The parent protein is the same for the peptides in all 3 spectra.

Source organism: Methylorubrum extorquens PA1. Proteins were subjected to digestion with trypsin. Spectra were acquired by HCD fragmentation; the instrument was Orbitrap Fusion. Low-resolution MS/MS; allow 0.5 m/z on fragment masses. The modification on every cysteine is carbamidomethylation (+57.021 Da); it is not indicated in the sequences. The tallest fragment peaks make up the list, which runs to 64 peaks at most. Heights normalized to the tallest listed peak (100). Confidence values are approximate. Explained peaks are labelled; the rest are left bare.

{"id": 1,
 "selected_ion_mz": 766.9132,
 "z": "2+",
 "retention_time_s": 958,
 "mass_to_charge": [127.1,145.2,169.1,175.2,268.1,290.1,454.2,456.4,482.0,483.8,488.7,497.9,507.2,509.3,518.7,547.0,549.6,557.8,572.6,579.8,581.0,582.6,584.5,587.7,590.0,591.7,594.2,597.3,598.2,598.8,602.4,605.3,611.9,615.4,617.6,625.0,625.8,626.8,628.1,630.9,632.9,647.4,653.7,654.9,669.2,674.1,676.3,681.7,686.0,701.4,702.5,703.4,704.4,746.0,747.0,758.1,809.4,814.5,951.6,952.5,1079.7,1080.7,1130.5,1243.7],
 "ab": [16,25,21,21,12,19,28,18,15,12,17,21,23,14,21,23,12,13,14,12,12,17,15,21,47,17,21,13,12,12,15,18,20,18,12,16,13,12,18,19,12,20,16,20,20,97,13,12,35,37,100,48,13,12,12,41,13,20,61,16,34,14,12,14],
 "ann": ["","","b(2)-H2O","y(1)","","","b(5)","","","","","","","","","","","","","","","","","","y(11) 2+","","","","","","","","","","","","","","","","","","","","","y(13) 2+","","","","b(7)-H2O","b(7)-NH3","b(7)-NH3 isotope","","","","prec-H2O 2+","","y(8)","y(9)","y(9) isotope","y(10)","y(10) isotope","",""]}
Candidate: GEPAVKHEGPVTGVR
P(correct): 99%

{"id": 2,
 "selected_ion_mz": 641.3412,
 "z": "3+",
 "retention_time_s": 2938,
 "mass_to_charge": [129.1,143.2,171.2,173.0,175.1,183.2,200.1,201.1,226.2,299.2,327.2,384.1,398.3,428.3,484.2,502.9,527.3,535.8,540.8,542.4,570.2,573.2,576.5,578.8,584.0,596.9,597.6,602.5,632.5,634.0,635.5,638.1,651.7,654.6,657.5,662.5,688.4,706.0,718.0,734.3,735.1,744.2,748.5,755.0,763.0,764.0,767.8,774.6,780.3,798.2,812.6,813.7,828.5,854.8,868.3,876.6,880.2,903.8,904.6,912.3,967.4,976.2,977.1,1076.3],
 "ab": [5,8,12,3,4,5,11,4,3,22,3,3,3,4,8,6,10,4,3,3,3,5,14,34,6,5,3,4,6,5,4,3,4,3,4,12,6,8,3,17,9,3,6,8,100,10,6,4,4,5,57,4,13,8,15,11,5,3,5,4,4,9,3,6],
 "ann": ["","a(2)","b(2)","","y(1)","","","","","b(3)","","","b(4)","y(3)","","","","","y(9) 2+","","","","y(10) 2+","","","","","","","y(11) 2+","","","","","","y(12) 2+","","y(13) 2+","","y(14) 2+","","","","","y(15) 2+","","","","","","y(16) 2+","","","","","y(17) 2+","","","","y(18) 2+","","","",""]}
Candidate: VAQVGGSGDALAELPERPR
P(correct): 99%

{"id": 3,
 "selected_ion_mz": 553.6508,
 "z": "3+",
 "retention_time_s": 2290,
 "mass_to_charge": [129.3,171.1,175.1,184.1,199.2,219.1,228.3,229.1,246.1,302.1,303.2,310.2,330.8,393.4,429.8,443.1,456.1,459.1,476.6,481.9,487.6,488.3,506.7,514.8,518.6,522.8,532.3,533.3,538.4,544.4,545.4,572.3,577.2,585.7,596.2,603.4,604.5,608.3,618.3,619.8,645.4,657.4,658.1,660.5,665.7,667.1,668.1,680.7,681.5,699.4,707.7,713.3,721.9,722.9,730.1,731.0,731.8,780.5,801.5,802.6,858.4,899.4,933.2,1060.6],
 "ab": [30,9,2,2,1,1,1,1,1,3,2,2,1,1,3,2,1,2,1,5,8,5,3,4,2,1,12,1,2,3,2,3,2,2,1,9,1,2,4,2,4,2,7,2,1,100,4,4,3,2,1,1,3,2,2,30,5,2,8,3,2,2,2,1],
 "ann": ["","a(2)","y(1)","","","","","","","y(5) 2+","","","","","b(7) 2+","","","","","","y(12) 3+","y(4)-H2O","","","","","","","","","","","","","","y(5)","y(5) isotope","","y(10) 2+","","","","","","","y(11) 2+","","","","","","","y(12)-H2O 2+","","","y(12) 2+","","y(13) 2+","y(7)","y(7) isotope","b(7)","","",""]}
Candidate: VVKPYRDPTPIFAR
P(correct): 99%

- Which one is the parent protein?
  Ribonuclease E (rne, A0AAX3WBP7).

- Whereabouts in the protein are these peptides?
  VAQVGGSGDALAELPERPR (332-350), VVKPYRDPTPIFAR (523-536), GEPAVKHEGPVTGVR (757-771).

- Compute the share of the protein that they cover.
  48 out of 1049 residues (5%).